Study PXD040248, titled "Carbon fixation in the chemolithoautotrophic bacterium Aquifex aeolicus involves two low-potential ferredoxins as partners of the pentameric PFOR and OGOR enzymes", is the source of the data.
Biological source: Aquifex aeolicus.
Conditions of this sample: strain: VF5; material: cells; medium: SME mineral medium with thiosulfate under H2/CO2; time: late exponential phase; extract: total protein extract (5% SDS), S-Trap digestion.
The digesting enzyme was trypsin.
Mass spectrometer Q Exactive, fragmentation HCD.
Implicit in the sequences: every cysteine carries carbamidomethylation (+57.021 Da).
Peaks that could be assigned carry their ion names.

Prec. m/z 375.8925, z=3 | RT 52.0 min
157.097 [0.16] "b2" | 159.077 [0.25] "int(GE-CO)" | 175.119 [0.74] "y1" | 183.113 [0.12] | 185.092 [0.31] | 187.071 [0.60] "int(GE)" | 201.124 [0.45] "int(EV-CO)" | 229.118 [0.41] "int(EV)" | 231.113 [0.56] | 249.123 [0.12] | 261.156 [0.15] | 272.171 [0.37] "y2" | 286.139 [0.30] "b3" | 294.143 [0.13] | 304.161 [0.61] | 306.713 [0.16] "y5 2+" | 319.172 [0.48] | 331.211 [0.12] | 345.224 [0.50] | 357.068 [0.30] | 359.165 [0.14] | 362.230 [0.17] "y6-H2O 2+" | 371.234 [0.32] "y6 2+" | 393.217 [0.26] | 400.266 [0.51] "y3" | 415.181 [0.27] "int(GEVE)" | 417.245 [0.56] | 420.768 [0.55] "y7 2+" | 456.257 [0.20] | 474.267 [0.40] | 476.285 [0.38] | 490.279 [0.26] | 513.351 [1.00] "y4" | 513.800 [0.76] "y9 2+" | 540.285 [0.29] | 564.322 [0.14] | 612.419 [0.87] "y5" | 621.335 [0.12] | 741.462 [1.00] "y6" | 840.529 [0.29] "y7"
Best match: VGEVEVIKPR - very strong, 99%
PTMs: none; Calculated mass: 1124.6554 Da; Error: +0.3 ppm; Explained intensity: 60%; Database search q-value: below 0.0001; Protein match: Uncharacterized protein aq_243 (aq_243, O66606); Residues: 81-90; Species: Aquifex aeolicus; Neutral mass: 1124.656 Da; Order not fixed by the main ion series: none